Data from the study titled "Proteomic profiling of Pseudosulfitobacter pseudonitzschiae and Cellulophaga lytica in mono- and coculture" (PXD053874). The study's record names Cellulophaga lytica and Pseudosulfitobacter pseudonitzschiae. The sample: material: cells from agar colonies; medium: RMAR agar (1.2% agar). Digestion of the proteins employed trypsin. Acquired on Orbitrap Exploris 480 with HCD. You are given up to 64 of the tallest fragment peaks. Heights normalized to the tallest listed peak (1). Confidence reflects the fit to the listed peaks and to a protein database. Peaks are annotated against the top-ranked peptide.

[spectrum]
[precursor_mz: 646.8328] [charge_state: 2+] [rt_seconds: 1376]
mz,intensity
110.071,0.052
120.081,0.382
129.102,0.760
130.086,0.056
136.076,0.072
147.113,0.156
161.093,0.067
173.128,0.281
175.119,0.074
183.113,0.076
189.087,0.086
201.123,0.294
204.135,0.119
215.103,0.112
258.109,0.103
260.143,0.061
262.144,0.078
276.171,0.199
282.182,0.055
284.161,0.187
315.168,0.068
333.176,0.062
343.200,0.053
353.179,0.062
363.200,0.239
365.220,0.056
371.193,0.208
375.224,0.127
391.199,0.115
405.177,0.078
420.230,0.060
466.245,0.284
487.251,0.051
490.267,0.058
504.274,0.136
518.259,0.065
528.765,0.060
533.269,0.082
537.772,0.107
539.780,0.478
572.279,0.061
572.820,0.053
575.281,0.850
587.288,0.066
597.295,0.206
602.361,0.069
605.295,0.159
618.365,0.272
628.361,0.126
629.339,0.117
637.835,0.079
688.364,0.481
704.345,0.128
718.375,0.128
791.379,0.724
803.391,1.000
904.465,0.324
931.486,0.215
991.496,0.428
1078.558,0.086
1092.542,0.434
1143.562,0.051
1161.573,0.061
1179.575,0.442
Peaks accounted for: 129.102 -> y1-H2O, 130.086 -> y1-NH3, 147.113 -> y1, 173.128 -> a2, 183.113 -> b2-H2O, 201.123 -> b2, 284.161 -> b3-H2O, 371.193 -> b4-H2O, 375.224 -> y3, 487.251 -> y9-H2O++, 537.772 -> y10-H2O++, 704.345 -> y6, 791.379 -> y7, 904.465 -> y8, 991.496 -> y9, 1092.542 -> y10, 1161.573 -> y11-H2O, 1179.575 -> y11
Sequences that fit:
1. ISTSLSEAELDK [confident, 99%]
Modifications: none
Calculated mass: 1291.6507 Da
Matched intensity: 39%
Source protein: Mammalian cell entry related domain protein (Celly_2603, F0R9S5)
Position in protein: 224-235
Order not fixed by the main ion series: E7-E9, L10-D11